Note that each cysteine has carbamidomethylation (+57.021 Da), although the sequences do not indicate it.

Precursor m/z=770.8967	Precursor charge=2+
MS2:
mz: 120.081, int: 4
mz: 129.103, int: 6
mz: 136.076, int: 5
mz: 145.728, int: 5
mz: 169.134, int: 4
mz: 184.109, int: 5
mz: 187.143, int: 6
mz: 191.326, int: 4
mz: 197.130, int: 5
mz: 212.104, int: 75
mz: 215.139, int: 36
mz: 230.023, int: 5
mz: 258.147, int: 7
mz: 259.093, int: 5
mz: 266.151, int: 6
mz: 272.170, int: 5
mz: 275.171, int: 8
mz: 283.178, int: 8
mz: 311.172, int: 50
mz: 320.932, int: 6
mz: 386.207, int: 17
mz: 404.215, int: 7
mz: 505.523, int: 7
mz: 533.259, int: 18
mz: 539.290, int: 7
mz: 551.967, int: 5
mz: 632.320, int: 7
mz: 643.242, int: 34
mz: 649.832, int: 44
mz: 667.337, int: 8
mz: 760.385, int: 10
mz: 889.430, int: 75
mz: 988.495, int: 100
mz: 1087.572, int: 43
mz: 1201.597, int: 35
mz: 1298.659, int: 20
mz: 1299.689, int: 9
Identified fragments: {"275.171": "y2", "404.215": "y3", "533.259": "y4", "632.320": "y5", "760.385": "y6", "889.430": "y7", "988.495": "y8", "1087.572": "y9", "1201.597": "y10", "1298.659": "y11", "649.832": "y11 2+", "129.103": "y1-H2O", "258.147": "y2-NH3", "386.207": "y3-H2O", "215.139": "a2", "184.109": "internal PN-CO", "212.104": "internal PN", "259.093": "internal EE", "311.172": "internal PNV", "667.337": "internal PNVVEQ"}
Assignment: ELPNVVEQVEEQK (prob. 0.99)
Modifications: none
Formula: C66H109N17O25
Calculated mass: 1539.7781 Da
Precursor mass error: +0.5 ppm
Bonds covered: 10 of 12
Protein: Nesprin-1-like isoform X1 (LOC113497210, A0A7E5VVT2)
Protein positions: 8816-8828
Protein's organism: Trichoplusia ni
Observed mass: 1539.779 Da
Residues whose order the peaks leave open: E1-L2, Q12-K13

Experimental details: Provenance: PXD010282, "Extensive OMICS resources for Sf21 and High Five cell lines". The study covers Spodoptera frugiperda and Trichoplusia ni. Sample details: strain: High Five; material: cells; extract: tryptic peptides, high pH reversed-phase prefractionated; method: MaxQuant Andromeda peak list, HCD FTMS. Protease: trypsin. Peaks come from MaxQuant's processed lists, in which most multiply charged fragments are given as 1+.